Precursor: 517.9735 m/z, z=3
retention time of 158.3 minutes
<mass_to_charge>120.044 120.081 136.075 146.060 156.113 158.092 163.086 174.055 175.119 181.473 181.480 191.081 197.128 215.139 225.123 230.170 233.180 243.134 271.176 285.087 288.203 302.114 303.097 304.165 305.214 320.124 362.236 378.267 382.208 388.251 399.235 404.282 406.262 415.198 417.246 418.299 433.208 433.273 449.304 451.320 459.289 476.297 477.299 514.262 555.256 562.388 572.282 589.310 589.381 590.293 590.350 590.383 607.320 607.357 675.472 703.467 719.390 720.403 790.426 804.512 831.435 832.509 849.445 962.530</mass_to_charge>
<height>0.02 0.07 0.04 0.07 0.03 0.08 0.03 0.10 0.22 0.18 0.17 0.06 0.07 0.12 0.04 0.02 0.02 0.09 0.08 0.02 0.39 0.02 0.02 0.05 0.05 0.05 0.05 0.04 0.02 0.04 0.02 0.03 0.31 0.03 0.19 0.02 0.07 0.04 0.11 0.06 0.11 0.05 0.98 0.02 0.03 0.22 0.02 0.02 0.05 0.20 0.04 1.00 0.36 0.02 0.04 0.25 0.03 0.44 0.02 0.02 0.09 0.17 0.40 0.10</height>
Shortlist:
1. (tmtpro)-TALLELW(kyn)ELR: 90%
Calculated monoisotopic mass: 1550.8993 Da
Error: -0.4 ppm
Matched intensity: 81%
Backbone bonds with an ion: 9 of 9
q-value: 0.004
Source protein: Spectrin alpha chain, non-erythrocytic 1 (Sptan1, P16546)
Position in protein: 450-459
Species: Mus musculus
Annotation: 590.383 [b3], 477.299 [b2], 720.403 [y5], 849.445 [y6], 288.203 [y2], 607.320 [y4], 406.262 [b1], 703.467 [b4], 175.119 [y1], 562.388 [a3], 590.293 [y4-NH3], 417.246 [y3], 832.509 [b5], 215.139 [int(LE-CO)], 449.304 [a2], 459.289 [b2-H2O], 962.530 [y7], 831.435 [y6-H2O], 243.134 [int(LE)], 158.092 [y1-NH3], 271.176 [y2-NH3], 433.208 [int(ELW(kyn))], 305.214 [intact tag], 304.165 [y4²⁺], 320.124 [int(W(kyn)E)], 225.123 [int(LE-H2O)], 675.472 [a4], 378.267 [a1], 415.198 [int(ELW(kyn)-H2O)], 399.235 [y3-H2O], 804.512 [a5], 302.114 [int(W(kyn)E-H2O)], 589.310 [y4-H2O]

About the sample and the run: Organisms in this study: Homo sapiens and Mus musculus. Sample details: run type: fraction series; material: hippocampus; tmt channels: wild type and Crbn knockout mice (4 each); fraction: 4. Cleaved with trypsin. Instrument: Orbitrap Eclipse, HCD.